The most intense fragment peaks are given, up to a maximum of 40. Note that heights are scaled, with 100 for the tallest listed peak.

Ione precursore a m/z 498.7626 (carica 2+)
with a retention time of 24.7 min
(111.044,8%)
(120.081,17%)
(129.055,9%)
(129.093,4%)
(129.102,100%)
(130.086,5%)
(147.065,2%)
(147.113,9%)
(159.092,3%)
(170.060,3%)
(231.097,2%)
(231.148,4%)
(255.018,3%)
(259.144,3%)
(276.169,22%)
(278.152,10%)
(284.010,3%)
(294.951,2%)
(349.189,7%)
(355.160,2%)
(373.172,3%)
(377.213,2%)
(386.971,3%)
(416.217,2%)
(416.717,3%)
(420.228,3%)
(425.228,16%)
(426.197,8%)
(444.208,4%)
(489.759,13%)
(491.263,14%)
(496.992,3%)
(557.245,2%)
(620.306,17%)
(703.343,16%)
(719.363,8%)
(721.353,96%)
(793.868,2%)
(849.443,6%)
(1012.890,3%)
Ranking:
  FKTEAAAMK | confident
Chemical formula: C44H73N11O13S; Calculated mass: 995.5110 Da; Precursor error: -0.4 ppm; Share of listed intensity explained: 84%; Protein match: Centrosomal AT-AC splicing factor (CENATAC, Q86UT8); Organism: Homo sapiens; Precursor neutral mass: 995.511 Da; Order not fixed by the main ion series: none
Identified fragments: 120.081 F immonium | 129.102 y1-H2O | 130.086 y1-NH3 | 147.113 y1 | 231.097 int. TE | 259.144 b2-NH3 | 276.169 b2 | 278.152 y2 | 349.189 y3 | 373.172 int. TEAA | 377.213 b3 | 416.217 y8-H2O++ | 416.717 y8-NH3++ | 420.228 y4 | 425.228 y8++ | 489.759 prec-H2O++ | 491.263 y5 | 620.306 y6 | 703.343 y7-H2O | 719.363 b7 | 721.353 y7 | 849.443 y8

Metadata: Species of origin: Homo sapiens. The data were collected using HCD fragmentation.